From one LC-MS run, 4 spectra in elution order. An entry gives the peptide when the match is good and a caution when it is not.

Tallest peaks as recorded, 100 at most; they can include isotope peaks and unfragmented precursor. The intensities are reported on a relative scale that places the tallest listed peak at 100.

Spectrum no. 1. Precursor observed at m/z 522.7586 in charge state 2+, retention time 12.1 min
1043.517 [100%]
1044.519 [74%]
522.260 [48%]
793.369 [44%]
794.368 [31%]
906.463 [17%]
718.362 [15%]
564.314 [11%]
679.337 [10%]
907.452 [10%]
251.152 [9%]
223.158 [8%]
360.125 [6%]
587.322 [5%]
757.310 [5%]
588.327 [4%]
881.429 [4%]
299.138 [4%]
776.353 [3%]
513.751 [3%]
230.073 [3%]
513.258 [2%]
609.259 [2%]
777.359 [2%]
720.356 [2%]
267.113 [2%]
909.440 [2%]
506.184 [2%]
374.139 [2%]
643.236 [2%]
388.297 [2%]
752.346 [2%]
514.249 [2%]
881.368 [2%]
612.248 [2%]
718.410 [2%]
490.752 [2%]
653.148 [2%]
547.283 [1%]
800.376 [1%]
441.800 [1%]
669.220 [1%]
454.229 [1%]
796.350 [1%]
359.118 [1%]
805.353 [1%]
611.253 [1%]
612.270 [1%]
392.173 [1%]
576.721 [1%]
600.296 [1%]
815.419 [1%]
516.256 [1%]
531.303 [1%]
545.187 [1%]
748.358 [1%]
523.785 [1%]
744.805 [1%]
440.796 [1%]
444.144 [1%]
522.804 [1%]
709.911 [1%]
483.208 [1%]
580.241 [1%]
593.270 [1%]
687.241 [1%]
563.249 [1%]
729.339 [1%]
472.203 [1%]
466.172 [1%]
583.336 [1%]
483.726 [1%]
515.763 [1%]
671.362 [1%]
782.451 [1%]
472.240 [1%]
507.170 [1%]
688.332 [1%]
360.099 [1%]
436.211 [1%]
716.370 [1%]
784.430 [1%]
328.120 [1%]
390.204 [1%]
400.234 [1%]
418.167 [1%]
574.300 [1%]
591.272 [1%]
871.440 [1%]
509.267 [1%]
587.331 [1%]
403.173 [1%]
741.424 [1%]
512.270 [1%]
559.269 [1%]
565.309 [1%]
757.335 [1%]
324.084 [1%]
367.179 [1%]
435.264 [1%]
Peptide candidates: {"HIN(deam)DEFIR": "98%"}
Peaks accounted for: 223.158 a2, 251.152 b2, 435.264 y3, 454.229 y7^2+, 513.751 prec-H2O^2+, 514.249 prec-H2O^2+ isotope, 547.283 y4-NH3, 564.314 y4, 679.337 y5, 757.310 b6, 776.353 y6-H2O, 777.359 y6-H2O isotope, 907.452 y7

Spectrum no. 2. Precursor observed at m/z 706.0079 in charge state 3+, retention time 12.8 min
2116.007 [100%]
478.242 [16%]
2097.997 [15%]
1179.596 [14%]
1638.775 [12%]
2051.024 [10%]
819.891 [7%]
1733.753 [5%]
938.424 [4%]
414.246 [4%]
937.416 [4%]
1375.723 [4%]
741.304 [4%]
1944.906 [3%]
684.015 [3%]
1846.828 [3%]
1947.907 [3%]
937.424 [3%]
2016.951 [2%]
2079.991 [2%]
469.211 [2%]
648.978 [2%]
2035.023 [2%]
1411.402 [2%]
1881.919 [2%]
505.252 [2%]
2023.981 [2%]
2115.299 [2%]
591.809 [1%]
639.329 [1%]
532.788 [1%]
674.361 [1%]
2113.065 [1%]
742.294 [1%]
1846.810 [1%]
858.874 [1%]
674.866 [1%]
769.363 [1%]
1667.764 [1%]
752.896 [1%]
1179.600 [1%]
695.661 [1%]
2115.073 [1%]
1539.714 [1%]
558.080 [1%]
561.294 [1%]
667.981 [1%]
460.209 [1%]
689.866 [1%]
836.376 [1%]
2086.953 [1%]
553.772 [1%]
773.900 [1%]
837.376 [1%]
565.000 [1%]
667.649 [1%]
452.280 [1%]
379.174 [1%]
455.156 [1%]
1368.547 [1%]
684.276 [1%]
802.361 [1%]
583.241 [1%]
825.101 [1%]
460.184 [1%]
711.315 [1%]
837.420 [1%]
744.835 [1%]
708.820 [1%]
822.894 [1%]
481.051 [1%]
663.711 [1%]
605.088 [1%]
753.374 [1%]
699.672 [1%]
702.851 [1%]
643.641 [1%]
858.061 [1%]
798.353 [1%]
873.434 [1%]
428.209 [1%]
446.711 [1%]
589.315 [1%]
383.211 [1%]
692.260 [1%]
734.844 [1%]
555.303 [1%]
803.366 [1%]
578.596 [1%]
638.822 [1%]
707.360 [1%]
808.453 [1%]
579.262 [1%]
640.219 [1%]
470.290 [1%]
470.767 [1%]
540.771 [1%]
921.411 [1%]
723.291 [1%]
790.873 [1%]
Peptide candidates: {"VAVISHDDKVDPVGAC(triox)VGMR": "35%"}
Peaks accounted for: 452.280 b5-H2O, 469.211 y9^2+, 470.290 b5, 532.788 b10^2+, 638.822 b12^2+, 684.276 y6, 741.304 y7, 837.420 b8, 858.874 y16-NH3^2+, 937.424 y9, 1179.596 b11, 1375.723 b13, 1733.753 y16, 1846.828 y17, 2016.951 y19, 2116.007 prec

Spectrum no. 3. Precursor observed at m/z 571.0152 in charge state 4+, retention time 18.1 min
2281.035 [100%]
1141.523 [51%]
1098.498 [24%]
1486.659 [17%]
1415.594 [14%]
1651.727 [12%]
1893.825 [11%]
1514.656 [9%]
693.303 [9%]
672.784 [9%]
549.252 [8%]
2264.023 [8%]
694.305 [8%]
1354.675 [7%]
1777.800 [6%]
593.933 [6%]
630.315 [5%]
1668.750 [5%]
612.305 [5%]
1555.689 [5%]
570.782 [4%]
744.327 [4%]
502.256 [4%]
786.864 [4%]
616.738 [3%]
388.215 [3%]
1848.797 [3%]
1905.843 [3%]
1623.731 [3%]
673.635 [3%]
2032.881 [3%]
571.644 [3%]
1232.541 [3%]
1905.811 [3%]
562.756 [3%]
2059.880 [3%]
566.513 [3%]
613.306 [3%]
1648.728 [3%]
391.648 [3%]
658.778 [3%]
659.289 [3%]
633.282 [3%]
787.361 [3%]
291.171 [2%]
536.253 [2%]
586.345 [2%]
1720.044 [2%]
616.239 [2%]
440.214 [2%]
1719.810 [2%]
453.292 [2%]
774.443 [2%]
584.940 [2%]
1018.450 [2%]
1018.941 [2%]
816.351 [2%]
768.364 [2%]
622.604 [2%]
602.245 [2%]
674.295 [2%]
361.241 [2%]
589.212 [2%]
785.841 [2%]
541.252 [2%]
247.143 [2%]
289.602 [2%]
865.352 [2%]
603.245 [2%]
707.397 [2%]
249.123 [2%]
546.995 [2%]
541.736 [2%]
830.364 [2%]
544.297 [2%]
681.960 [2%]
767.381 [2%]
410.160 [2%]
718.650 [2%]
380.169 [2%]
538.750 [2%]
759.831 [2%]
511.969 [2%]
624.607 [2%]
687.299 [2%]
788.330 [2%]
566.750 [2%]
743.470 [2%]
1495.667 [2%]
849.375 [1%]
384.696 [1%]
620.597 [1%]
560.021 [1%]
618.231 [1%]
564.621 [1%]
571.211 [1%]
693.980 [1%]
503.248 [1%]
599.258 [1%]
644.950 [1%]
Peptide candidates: not identified

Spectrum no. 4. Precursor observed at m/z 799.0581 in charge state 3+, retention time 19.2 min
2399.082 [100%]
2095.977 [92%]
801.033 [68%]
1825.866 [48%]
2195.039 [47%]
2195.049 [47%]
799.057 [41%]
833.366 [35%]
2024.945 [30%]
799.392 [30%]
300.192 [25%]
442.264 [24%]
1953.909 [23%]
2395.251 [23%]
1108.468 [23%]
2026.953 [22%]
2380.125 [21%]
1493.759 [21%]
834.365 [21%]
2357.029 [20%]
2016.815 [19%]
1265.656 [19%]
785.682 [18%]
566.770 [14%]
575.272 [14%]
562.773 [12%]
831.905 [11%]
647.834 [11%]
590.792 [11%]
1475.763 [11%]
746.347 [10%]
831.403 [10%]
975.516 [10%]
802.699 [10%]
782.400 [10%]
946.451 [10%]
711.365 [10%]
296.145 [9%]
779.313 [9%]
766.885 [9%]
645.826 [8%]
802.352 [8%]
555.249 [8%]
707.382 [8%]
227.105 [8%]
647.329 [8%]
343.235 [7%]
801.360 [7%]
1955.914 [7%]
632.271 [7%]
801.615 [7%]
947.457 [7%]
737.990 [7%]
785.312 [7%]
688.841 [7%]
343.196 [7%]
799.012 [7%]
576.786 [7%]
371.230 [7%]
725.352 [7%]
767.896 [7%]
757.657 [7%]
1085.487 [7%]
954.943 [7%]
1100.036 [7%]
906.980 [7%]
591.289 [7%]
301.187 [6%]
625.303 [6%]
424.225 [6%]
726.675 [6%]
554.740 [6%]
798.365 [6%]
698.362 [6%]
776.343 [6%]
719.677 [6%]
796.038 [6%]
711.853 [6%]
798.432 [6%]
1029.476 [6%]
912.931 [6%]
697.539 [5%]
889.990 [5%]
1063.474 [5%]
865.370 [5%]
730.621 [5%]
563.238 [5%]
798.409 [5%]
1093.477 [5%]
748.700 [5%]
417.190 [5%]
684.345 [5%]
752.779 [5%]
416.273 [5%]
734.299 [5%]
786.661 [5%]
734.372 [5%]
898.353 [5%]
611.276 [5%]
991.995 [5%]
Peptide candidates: {"TVVAAEYERPFWLSNGAN(deam)GGQK": "75%", "TVVAAEYERPFWLSN(deam)GANGGQK": "10%"}
Peaks accounted for for the first candidate: 300.192 b3, 343.235 a4, 371.230 b4, 417.190 y9^2+, 442.264 b5, 566.770 y11^2+, 575.272 y6, 688.841 y13^2+, 725.352 b12^2+, 734.372 b7, 746.347 y8, 766.885 y14^2+, 799.057 prec^3+, 799.392 prec^3+ isotope, 831.403 y15^2+, 831.905 y15^2+ isotope, 833.366 y9, 834.365 y9 isotope, 912.931 y16^2+, 946.451 y10, 947.457 y10 isotope, 1953.909 y17, 2024.945 y18, 2095.977 y19, 2195.049 y20

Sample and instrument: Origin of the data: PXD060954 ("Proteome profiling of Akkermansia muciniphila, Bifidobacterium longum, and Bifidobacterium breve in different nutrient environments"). Sampled organism(s): Akkermansia muciniphila ATCC BAA-835. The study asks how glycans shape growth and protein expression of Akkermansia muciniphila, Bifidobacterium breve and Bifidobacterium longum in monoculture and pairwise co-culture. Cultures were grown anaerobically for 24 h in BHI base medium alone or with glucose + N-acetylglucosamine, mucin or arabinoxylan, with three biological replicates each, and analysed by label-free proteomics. Recorded for this sample: strain: ATCC BAA-835; treatment: monoculture; medium: BHI base medium; material: cell pellet; time: 24 h. The protease used was trypsin. Acquisition instrument: timsTOF Pro.